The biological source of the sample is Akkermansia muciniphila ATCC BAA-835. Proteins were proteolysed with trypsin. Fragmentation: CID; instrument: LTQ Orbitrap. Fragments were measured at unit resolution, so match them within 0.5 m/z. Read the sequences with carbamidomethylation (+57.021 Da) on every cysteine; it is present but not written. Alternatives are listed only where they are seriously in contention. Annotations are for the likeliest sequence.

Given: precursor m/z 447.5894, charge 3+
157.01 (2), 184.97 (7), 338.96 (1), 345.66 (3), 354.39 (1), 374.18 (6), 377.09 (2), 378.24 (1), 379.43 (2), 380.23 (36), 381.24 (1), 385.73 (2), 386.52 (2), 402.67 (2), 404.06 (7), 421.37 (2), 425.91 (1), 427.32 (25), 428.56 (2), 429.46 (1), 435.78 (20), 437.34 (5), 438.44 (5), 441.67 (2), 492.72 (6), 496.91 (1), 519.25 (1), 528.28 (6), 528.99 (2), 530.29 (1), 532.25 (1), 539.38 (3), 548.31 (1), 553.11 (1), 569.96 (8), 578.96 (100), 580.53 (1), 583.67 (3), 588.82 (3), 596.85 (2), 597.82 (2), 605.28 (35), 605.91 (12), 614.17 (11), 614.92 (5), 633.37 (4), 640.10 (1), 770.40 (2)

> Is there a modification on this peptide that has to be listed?
No.

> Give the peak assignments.
633.37 y6, 770.40 y7 +H, 385.73 y7++, 492.72 y9++ +TI, 528.28 y10++ +A, 578.96 y11++ +T, 614.17 y12++ +A, 184.97 b2 +LA, 569.96 y11-H2O++, 605.28 y12-H2O++, 345.66 b7-H2O++, 539.38 b11-H2O++, 588.82 b12-H2O++, 157.01 a2

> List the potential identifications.
LATATIHNTTAVK, 0.99

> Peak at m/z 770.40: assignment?
The m/z 770.40 peak is y7, meaning the last 7 residues (HNTTAVK), charge 1+.

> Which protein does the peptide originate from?
Large ribosomal subunit protein bL17 (rplQ, B2UL54), residues 65 to 77.

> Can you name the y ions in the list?
y6, y7, y9, y10, y11 and y12.